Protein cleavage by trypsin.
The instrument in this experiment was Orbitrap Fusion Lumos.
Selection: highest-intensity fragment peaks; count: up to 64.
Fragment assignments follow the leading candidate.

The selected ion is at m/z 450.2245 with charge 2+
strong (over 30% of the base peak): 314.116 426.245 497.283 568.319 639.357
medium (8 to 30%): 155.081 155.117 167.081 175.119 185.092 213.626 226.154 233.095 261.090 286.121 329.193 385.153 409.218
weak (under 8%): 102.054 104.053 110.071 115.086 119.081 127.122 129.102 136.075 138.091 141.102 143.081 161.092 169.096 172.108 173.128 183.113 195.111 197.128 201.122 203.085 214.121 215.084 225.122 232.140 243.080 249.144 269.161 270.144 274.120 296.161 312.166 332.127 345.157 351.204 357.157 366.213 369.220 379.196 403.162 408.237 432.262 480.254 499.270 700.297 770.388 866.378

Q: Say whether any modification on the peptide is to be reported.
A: The answer is no.

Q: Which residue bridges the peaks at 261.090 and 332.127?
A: Gap 71.037: alanine (A), residue mass 71.037.

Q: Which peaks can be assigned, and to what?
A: {"175.119": "y1", "232.140": "y2", "329.193": "y3", "426.245": "y4", "213.626": "y4++", "497.283": "y5", "249.144": "y5++", "568.319": "y6", "639.357": "y7", "261.090": "b2", "332.127": "b3", "403.162": "b4", "312.166": "y3-NH3", "408.237": "y4-H2O", "409.218": "y4-NH3", "480.254": "y5-NH3", "243.080": "b2-H2O", "314.116": "b3-H2O", "385.153": "b4-H2O", "102.054": "a1", "233.095": "a2", "115.086": "int. AA-CO", "141.102": "int. AP-CO", "143.081": "int. AA", "155.081": "int. PG", "169.096": "int. AP", "195.111": "int. PP", "203.085": "int. MA", "274.120": "int. MAA", "345.157": "int. MAAA", "104.053": "Imm-M"}

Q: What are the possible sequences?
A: {"EMAAAPPGR": "99%"}

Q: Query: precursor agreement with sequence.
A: Error in ppm: +1.5 (calculated m/z 450.2238).

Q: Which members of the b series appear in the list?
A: b2, b3 and b4.

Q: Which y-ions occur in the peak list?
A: y1, y2, y3, y4, y5, y6 and y7.